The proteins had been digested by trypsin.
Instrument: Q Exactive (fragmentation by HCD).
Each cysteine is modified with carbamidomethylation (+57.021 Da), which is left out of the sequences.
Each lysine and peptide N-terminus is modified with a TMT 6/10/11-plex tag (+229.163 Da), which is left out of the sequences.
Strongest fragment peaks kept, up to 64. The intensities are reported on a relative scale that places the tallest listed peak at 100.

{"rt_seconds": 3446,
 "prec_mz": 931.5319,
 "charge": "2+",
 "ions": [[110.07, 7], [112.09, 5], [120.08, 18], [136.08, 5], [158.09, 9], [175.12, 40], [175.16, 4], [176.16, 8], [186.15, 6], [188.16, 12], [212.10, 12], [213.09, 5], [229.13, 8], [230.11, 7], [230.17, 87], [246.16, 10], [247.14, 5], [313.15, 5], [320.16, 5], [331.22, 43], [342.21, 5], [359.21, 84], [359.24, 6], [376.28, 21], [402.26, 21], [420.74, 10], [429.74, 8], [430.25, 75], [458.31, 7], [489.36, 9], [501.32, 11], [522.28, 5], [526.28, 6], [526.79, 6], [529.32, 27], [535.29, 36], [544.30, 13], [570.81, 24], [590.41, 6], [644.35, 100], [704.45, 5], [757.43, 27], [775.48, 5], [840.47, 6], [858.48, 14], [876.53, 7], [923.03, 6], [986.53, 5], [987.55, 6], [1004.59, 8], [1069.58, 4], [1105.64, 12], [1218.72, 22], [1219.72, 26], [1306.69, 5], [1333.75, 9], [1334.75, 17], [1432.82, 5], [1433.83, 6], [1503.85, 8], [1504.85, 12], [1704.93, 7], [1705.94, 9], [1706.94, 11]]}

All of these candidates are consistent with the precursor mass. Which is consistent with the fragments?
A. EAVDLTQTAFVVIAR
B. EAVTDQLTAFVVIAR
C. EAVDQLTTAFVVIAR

Select A (EAVDLTQTAFVVIAR). For the b and y ions, the match counts are 19 for A, 14 for B and 16 for C.

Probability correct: 99%
Annotated peaks:
ion	m/z
immonium R-NH3	112.09
immonium F	120.08
y1-NH3	158.09
y1	175.12
internal TQ-H2O	212.10
y2-NH3	229.13
internal TQ	230.11
intact tag	230.17
y2	246.16
internal FV	247.14
internal TAF	320.16
a1	331.22
y3-NH3	342.21
b1	359.21
y3	359.24
a2	402.26
b2	430.25
y4	458.31
a3	501.32
b3	529.32
b4	644.35
y6	704.45
b5	757.43
y7	775.48
b6-H2O	840.47
b6	858.48
y8	876.53
parent-NH3++	923.03
b7	986.53
b7 M+1	987.55
y9	1004.59
b8-H2O	1069.58
y10	1105.64
y11	1218.72
y11 M+1	1219.72
y12	1333.75
y13	1432.82
y13 M+1	1433.83